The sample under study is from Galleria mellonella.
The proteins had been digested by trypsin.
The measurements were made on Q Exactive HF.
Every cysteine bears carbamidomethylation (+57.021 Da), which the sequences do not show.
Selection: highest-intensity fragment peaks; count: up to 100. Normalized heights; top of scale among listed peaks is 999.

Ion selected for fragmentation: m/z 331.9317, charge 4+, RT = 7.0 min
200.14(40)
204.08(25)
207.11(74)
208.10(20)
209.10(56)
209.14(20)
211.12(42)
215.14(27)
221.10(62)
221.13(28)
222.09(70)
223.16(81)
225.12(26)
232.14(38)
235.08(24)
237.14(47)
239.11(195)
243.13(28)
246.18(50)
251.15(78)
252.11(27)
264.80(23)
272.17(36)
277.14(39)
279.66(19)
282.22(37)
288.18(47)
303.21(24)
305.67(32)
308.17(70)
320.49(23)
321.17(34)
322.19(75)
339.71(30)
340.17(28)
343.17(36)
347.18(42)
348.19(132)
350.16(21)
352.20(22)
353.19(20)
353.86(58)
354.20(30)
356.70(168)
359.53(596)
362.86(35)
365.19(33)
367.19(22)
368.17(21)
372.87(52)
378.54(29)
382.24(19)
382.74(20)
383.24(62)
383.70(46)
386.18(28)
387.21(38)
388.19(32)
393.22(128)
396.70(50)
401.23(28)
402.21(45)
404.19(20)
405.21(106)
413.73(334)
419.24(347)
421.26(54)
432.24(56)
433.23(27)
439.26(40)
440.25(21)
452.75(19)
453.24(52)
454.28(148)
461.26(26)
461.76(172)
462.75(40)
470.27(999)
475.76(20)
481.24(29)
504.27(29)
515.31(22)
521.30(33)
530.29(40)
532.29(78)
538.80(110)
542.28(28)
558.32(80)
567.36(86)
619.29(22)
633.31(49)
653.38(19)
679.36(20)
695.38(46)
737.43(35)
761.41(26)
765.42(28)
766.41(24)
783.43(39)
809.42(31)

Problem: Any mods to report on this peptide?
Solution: None.

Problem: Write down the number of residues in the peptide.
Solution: 10 residues long.

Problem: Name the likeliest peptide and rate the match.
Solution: FTHLNHRPFR
Match confidence: 0.99

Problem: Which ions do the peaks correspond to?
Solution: 322.19 [y2], 419.24 [y3], 288.18 [y4^2+], 356.70 [y5^2+], 413.73 [y6^2+], 470.27 [y7^2+], 538.80 [y8^2+], 359.53 [y8^3+], 393.22 [y9^3+], 386.18 [b3], 401.23 [y3-H2O], 402.21 [y3-NH3], 558.32 [y4-NH3], 279.66 [y4-NH3^2+], 695.38 [y5-NH3], 348.19 [y5-NH3^2+], 809.42 [y6-NH3], 405.21 [y6-NH3^2+], 461.76 [y7-NH3^2+], 530.29 [y8-NH3^2+], 368.17 [b3-H2O], 221.13 [a2], 211.12 [TH-CO internal], 221.10 [TH-H2O internal], 223.16 [HL-CO internal], 239.11 [TH internal], 251.15 [HL internal], 252.11 [NH internal], 352.20 [THL internal], 365.19 [HLN internal], 521.30 [LNHR internal]

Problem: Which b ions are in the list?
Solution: b3.

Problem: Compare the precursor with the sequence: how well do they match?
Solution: By calculation the m/z is 331.9310, which means an error of +2.1 ppm.

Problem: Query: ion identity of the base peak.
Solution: The ion y7^2+ gives the peak at m/z 470.27; it corresponds to the last 7 residues (LNHRPFR), charge 2+.

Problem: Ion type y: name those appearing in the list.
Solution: y2, y3, y4, y5, y6, y7, y8 and y9.